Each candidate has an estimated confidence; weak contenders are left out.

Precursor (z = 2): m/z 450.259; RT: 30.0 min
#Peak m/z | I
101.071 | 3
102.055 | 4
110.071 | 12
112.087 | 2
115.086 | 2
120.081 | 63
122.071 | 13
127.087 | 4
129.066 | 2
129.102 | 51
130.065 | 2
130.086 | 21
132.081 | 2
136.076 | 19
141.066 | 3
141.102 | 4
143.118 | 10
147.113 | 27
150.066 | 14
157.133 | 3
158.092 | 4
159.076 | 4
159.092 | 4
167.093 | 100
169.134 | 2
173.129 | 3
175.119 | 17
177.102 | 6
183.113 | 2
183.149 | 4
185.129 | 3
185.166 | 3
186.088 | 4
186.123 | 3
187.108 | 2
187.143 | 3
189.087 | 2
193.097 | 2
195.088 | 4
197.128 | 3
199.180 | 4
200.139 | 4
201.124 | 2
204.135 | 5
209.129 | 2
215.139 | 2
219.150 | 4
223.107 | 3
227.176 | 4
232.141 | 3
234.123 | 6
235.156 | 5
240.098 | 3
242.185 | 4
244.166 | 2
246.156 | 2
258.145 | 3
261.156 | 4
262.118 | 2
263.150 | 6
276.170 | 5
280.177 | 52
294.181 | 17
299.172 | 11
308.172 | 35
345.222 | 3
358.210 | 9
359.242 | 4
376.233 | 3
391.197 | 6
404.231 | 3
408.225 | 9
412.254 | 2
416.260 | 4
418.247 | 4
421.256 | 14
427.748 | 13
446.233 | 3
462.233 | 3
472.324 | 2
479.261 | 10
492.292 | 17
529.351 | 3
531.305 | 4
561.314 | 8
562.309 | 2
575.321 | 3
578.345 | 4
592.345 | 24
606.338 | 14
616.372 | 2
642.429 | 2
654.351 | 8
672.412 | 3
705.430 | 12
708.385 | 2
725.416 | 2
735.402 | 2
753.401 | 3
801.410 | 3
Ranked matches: {"[Carbamidomethyl]-HILANFK": "toss-up", "H[Carbamidomethyl]ILANFK": "long shot"}
The site of the modification is ambiguous.
Organism: Equus caballus | Neutral mass: 898.503 Da
Annotated peaks (best match): y1 at 147.113, y2 at 294.181, y3 at 408.225, y4 at 479.261, y5 at 592.345, y6 at 705.430, b1 at 195.088, b2 at 308.172, b3 at 421.256, b4 at 492.292, b5 at 606.338, b6 at 753.401, y1-H2O at 129.102, y1-NH3 at 130.086, y2-H2O at 276.170, y3-NH3 at 391.197, y4-NH3 at 462.233, y5-NH3 at 575.321, a1 at 167.093, a2 at 280.177, a5 at 578.345, int(LA-CO) at 157.133, int(AN-CO) at 158.092, int(LA) at 185.129, int(AN) at 186.088, int(IL-CO) at 199.180, int(IL) at 227.176, int(NF-CO) at 234.123, int(NF) at 262.118, int(LAN) at 299.172, int(ILAN) at 412.254, imm(H) at 110.071, imm(F) at 120.081

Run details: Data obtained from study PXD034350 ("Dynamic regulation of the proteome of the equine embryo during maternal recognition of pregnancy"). Sample: Equus caballus. The study examines how the proteome and transcriptome of the equine embryo change during maternal recognition of pregnancy. Embryos were collected by uterine flushing from mares on days 10 to 13 after ovulation, and proteins were compared mainly between small (≤5 mm) and large (≥7 mm) embryos. Sample details: material: embryo (conceptus). enzyme=trypsin. Instrument: Q Exactive HF, HCD.